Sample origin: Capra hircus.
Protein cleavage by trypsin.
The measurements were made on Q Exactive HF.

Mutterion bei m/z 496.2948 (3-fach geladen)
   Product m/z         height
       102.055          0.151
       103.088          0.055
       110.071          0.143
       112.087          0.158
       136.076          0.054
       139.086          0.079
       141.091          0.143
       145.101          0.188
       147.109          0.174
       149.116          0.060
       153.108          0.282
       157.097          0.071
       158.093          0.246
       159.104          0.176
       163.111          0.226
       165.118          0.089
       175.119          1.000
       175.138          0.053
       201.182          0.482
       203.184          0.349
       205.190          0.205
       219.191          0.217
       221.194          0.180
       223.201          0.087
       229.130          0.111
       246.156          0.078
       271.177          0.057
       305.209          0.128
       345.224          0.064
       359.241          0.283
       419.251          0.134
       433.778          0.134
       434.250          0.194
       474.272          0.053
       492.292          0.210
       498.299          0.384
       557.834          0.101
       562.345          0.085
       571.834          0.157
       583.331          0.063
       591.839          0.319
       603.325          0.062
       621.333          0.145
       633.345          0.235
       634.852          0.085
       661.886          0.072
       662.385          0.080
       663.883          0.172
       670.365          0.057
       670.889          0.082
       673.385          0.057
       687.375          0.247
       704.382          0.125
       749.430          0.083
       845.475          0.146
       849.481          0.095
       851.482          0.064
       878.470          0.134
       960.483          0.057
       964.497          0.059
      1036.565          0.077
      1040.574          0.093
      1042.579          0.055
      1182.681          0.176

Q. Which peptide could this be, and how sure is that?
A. (itraq8)-EK(itraq8)EFVAR
Confidence: 0.99

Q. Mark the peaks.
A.
E immonium 102.055
R-NH3 immonium 112.087
y_1-NH3 158.093
y_1 175.119
y_2-NH3 229.130
y_2 246.156
tag ion 305.209
y_3 345.224
b_2²⁺ 433.778
b_1 434.250
y_4 492.292
b_3²⁺ 498.299
b_4²⁺ 571.834
y_5-H2O 603.325
y_5 621.333

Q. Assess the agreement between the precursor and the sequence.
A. Against the calculated m/z of 496.2994, the error is -9.3 ppm.

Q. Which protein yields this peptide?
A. Syntaxin-7 (STX7, A0A452ENI2), residues 115 to 121 (not unique: other genes encoding it, 3).